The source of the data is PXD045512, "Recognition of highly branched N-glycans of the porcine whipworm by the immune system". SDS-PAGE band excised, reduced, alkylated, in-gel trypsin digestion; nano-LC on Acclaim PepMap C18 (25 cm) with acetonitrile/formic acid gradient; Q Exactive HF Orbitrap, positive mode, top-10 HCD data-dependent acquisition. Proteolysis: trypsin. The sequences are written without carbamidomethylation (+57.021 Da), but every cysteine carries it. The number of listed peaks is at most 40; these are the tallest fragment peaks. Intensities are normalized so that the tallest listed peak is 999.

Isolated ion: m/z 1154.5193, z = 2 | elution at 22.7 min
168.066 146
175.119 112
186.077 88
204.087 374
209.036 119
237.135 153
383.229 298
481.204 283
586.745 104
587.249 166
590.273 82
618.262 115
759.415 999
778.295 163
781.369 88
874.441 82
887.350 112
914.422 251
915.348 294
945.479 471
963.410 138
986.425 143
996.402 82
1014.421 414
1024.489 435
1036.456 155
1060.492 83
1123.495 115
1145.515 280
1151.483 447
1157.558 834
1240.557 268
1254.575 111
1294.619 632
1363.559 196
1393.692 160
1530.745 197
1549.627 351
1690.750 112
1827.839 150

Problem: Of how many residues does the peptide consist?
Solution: Peptide length = 20 residues.

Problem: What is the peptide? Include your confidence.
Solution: HVEDHCHVHPDADGYRPPVA (99%)

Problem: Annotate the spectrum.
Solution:
- 759.42: y7
- 1157.56: y11
- 1294.62: y12
- 945.48: y9
- 1151.48: b9
- 1014.42: b8
- 1549.63: b13
- 383.23: y4
- 915.35: b7
- 481.20: b4
- 1145.52: parent-H2O^2+
- 914.42: y16^2+
- 1530.75: y14
- 1363.56: b11
- 778.30: b6
- 1393.69: y13
- 1036.46: y18^2+
- 237.14: b2
- 1827.84: y16
- 986.43: a8
- 963.41: b16^2+
- 618.26: b5
- 874.44: y8
- 996.40: b8-H2O

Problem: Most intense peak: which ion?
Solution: Assignment for m/z 759.415: y7, i.e. the last 7 residues (GYRPPVA), charge 1+.

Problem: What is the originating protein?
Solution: Uncharacterized protein (M513_10152, A0A085LVK4), residues 216 to 235; the same sequence is also encoded elsewhere (other genes: 1).